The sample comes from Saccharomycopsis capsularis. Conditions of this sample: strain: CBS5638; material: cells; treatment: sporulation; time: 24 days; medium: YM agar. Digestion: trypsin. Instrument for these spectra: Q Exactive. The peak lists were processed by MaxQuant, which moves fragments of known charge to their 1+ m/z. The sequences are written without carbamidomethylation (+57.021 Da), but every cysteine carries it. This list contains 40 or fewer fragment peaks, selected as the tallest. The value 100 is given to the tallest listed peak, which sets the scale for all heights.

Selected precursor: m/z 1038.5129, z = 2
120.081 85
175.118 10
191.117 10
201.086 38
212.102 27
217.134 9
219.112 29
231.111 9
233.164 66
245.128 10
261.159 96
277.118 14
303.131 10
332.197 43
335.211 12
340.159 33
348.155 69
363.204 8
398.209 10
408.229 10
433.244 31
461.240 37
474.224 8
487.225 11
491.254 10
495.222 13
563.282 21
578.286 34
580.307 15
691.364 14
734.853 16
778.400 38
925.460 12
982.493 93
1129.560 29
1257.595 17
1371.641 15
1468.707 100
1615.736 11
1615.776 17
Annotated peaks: none
Sequence: no peptide assigned
Precursor neutral mass: 2075.011 Da